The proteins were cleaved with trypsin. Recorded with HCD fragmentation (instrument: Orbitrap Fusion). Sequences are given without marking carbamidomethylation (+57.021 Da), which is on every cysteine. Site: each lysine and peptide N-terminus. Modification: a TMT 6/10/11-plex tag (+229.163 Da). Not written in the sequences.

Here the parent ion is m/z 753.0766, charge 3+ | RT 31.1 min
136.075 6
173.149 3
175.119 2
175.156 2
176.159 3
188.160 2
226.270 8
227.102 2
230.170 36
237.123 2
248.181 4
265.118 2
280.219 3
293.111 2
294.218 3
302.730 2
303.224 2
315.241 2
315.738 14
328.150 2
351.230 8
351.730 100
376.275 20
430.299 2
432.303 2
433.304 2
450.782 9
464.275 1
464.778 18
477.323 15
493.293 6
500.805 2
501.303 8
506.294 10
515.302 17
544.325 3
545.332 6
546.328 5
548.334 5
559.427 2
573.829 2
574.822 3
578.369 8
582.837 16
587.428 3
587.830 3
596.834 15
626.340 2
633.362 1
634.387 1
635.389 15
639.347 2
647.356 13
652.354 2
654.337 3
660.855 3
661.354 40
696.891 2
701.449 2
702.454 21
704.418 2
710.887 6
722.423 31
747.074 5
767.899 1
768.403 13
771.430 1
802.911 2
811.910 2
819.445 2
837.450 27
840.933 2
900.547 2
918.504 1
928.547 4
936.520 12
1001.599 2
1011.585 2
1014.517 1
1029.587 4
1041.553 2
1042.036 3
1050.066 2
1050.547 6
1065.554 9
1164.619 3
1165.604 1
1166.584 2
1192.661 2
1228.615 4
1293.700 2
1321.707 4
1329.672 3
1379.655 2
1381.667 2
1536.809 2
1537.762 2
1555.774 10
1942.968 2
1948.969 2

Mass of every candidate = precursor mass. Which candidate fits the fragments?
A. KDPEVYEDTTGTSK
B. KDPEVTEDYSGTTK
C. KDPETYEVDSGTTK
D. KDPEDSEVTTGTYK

Final answer: C, KDPETYEVDSGTTK. b and y ions matched to peaks: 11 for A, 15 for B, 26 for C and 9 for D.

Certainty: confident, 99%
Fragment matches: 136.08 is immonium Y, 227.10 is internal PE, 230.17 is intact tag, 237.12 is internal TY-CO, 265.12 is internal TY, 293.11 is internal YE, 294.22 is b1++, 328.15 is internal PET, 351.73 is b2++, 376.28 is y1+, 464.78 is b4++, 477.32 is y2+, 506.29 is b5-H2O++, 515.30 is b5++, 559.43 is a1+, 578.37 is y3+, 587.43 is b1+, 587.83 is b6-H2O++, 596.83 is b6++, 635.39 is y4+, 652.35 is b7-H2O++, 661.35 is b7++, 702.45 is b2+, 704.42 is y5-H2O+, 710.89 is b8++, 722.42 is y5+, 747.07 is p-H2O+++, 768.40 is b9++, 802.91 is b10-H2O++, 811.91 is b10++, 819.45 is y6-H2O+, 837.45 is y6+, 900.55 is a4+, 918.50 is y7-H2O+, 928.55 is b4+, 936.52 is y7+, 1001.60 is a5+, 1011.59 is b5-H2O+, 1029.59 is b5+, 1065.55 is y8+, 1192.66 is b6+, 1228.62 is y9+, 1293.70 is a7+, 1321.71 is b7+, 1329.67 is y10+, 1537.76 is y12-H2O+, 1555.77 is y12+